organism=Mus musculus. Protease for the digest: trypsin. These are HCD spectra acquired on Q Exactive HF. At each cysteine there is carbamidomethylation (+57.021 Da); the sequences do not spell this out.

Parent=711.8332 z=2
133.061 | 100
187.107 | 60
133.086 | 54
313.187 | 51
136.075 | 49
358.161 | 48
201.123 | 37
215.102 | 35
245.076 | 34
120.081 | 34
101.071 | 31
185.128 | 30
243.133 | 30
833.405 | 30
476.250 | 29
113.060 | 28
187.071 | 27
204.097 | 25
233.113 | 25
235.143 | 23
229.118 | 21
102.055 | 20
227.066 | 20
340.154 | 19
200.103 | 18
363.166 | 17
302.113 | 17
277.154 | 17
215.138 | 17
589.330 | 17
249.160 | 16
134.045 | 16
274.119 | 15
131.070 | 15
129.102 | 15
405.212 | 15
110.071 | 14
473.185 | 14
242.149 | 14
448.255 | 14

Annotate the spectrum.
101.07 -> imm Q | 102.06 -> imm E | 134.05 -> y1 | 136.08 -> imm Y | 185.13 -> b2 | 215.10 -> y2-H2O | 233.11 -> y2 | 313.19 -> b3 | 358.16 -> LED internal | 363.17 -> AQY internal | 405.21 -> QYL internal | 448.26 -> a4 | 473.19 -> DLED internal | 476.25 -> b4 | 589.33 -> b5 | 833.41 -> b7

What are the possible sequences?
LAQYLEDLEDVD
Confidence: 99%
Next best: none

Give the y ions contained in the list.
y1 and y2.

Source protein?
NACHT, LRR and PYD domains-containing protein 3 (Nlrp3, Q8R4B8), residues 8 to 19.